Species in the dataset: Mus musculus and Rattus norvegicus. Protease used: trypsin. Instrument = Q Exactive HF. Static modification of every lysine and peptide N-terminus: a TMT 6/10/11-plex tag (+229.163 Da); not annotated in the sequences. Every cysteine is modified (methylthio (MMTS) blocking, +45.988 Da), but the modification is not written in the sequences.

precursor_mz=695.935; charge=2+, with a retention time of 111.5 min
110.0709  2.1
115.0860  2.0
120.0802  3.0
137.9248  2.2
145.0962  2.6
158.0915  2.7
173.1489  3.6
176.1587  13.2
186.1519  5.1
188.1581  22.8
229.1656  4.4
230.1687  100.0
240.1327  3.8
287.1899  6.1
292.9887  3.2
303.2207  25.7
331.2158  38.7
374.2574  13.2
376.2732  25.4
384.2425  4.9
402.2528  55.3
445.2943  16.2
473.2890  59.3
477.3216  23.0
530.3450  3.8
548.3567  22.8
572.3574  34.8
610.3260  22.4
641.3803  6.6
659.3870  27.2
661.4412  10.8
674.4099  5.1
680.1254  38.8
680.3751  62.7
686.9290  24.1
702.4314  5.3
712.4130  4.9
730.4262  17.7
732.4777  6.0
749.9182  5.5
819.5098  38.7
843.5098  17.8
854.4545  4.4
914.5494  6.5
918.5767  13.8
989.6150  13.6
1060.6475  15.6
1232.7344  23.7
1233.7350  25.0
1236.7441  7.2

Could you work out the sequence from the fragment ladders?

From precursor m/z 695.935 and charge 2+, the neutral mass comes to 1389.855 Da.

Starting from water plus a proton (19.018), the y series reads from the C-terminus:
y1 376.2732: +357.2554 = K(+229.16)
y2 477.3216: +101.0484 = T
y3 548.3567: +71.0351 = A
y4 661.4412: +113.0845 = L/I
y5 732.4777: +71.0365 = A
y6 819.5098: +87.0321 = S
y7 918.5767: +99.0669 = V
y8 989.6150: +71.0383 = A
y9 1060.6475: +71.0325 = A
MH+ exceeds the last y ion by 330.22, corresponding to T with the terminal +229.16

From the N-terminus, the b series, with one proton (1.007) as its origin:
b1 331.2158: +330.2085 = T with the terminal +229.16
b2 402.2528: +71.0370 = A
b3 473.2890: +71.0362 = A
b4 572.3574: +99.0684 = V
b5 659.3870: +87.0296 = S
b6 730.4262: +71.0392 = A
b7 843.5098: +113.0836 = L/I
b8 914.5494: +71.0396 = A
Mass difference, last b ion to MH+ minus H2O: 458.30 = perhaps K(+229.16) + T (order unknown)

The matched sequence, TAAVSAIATK, has a theoretical mass of 1389.860 Da. Note that the steps do not separate L from I.

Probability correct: 99%
Peak annotations: 376.2732: y1 | 477.3216: y2 | 548.3567: y3 | 661.4412: y4 | 732.4777: y5 | 819.5098: y6 | 918.5767: y7 | 989.6150: y8 | 1060.6475: y9 | 331.2158: b1 | 402.2528: b2 | 473.2890: b3 | 572.3574: b4 | 659.3870: b5 | 730.4262: b6 | 843.5098: b7 | 914.5494: b8 | 530.3450: y3-H2O | 384.2425: b2-H2O | 641.3803: b5-H2O | 712.4130: b6-H2O | 303.2207: a1 | 374.2574: a2 | 445.2943: a3 | 702.4314: a6 | 686.9290: parent-H2O(2+) | 230.1687: tag ion